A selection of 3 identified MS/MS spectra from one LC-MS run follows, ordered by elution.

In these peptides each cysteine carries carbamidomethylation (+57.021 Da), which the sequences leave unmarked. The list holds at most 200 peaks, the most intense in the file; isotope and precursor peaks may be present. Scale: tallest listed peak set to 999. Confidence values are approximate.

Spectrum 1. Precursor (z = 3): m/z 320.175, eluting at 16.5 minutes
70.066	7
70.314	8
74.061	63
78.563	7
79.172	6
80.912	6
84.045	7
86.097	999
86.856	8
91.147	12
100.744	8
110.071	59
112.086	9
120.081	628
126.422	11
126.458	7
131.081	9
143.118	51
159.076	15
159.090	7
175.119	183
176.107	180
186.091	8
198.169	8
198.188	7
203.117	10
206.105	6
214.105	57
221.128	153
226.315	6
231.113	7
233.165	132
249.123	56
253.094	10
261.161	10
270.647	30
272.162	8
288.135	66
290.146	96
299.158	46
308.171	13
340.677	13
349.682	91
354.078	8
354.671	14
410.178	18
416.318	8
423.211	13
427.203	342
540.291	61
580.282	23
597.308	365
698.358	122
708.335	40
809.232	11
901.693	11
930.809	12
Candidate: LFTGIHDR
How sure: 99%
PTMs: none; Elemental formula: C43H67N13O12; Calculated mass: 957.5032 Da; From protein: RNA 3'-terminal phosphate cyclase domain-containing protein (SMACR_01292, A0A8S8ZXJ5); Observed mass: 957.503 Da
Peaks accounted for: 86.097 L/I immonium, 120.081 F immonium, 597.308 y5, 427.203 y3, 175.119 y1, 221.128 FT-CO internal, 233.165 a2, 698.358 y6, 290.146 y2, 349.682 y6++, 74.061 T immonium, 540.291 y4, 110.071 H immonium, 214.105 y3++, 249.123 FT internal, 299.158 y5++, 270.647 y4++, 580.282 y5-NH3, 410.178 y3-NH3, 159.076 TG internal, 423.211 y7++, 308.171 GIH internal, 340.677 y6-H2O++, 261.161 b2, 253.094 HD internal, 131.081 TG-CO internal, 112.086 R-NH3 immonium, 272.162 TGI internal, 231.113 FT-H2O internal

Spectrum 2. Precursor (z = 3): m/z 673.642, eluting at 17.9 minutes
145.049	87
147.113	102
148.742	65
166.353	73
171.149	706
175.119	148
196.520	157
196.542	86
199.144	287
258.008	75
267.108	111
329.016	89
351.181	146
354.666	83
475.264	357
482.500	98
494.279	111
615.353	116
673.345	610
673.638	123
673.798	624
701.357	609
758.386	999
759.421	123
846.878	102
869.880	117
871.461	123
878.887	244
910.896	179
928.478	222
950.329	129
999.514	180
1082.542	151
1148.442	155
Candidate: VVEM(+15.99)TCHM(+15.99)AGLGPEAQTR
How sure: 90%
PTMs: oxidation on M4 and oxidation on M8; Elemental formula: C81H135N25O29S3; Calculated mass: 2017.9020 Da; From protein: Amidohydrolase-related domain-containing protein (SMACR_03114, A0A8S9A0P8); Observed mass: 2017.904 Da
Peaks accounted for: 758.386 y7, 171.149 a2, 701.357 y6, 475.264 y4, 199.144 b2, 878.887 y16-CH4SO++, 928.478 y9, 999.514 y10, 910.896 y16++, 1148.442 b10, 175.119 y1, 351.181 y6++, 871.461 y8, 673.638 precursor+++

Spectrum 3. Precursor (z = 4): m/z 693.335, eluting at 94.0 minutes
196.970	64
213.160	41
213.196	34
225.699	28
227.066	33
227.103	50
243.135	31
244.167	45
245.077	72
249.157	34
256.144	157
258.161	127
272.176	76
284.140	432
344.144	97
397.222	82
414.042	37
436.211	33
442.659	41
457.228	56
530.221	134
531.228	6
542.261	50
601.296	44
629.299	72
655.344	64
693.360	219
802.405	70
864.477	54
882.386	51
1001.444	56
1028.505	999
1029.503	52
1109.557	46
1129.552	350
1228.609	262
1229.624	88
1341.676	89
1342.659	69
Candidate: WVDEVIEDCPWIVTPEFLEEHK
How sure: 90%
PTMs: only the fixed ones; Elemental formula: C128H184N28O39S; Calculated mass: 2769.2996 Da; From protein: choline-phosphate cytidylyltransferase (SMACR_06307, A0A8S8ZWH1); Observed mass: 2769.311 Da
Peaks accounted for: 1028.505 y8, 284.140 PW internal, 1129.552 y9, 1228.609 y10, 256.144 PW-CO internal, 530.221 b4, 258.161 a2, 344.144 VDE internal, 397.222 PWI internal, 245.077 DE internal, 629.299 b5, 802.405 y6, 655.344 y5, 457.228 y7-H2O++, 1029.503 y8 isotope, 227.103 PE internal, 542.261 y4, 601.296 a5, 213.160 VI internal, 227.066 DE-H2O internal, 243.135 IE internal, 531.228 b4 isotope

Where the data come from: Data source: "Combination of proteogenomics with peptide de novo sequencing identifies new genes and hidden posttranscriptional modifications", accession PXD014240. The sample material stems from Sordaria macrospora. Sample conditions: strain: R19027 (wild type); genotype: wild type; genome: PRJNA391581; material: mycelium; time: 7 days; medium: BMM liquid medium; method: trypsin digestion, pH 8. The proteins underwent trypsin digestion.